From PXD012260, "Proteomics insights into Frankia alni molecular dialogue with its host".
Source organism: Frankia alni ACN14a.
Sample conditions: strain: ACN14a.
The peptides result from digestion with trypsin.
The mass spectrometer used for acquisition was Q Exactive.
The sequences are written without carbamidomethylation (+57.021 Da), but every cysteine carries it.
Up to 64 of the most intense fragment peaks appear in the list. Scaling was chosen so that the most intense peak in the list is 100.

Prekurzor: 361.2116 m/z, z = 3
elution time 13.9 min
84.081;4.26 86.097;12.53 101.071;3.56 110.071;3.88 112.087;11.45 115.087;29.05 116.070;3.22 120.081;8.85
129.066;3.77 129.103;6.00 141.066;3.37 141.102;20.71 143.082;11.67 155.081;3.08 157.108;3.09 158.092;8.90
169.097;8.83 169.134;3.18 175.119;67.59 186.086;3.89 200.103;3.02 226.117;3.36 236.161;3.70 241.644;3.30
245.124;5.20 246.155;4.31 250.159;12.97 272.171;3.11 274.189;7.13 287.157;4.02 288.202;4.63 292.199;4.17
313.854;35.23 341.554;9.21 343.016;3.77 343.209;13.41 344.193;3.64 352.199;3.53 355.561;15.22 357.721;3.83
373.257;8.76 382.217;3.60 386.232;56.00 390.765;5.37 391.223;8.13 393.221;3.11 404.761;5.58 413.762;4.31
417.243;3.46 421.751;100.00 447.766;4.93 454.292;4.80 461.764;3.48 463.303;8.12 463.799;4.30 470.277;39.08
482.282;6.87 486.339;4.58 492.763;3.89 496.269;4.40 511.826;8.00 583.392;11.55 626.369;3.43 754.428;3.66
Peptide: AAPAGAAQLRR, probability 0.99
Chemical formula: C45H80N18O13
Monoisotopic mass: 1080.6152 Da
Error: -2.1 ppm
Share of listed intensity explained: 64%
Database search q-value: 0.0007
Precursor neutral mass: 1080.613 Da
Ions assigned: 421.751: y8 2+; 175.119: y1; 386.232: y7 2+; 470.277: y9 2+; 313.854: y9 3+; 115.087: a2; 141.102: internal-AP-CO; 86.097: immonium L/I; 143.082: b2; 112.087: immonium R-NH3; 158.092: y1-NH3; 169.097: internal-AP; 357.721: y6 2+; 129.066: internal-AG; 754.428: y7-NH3; 101.071: immonium Q; 461.764: y9-NH3 2+; 626.369: y5-NH3; 226.117: internal-PAG; 157.108: y1-H2O; 200.103: internal-AQ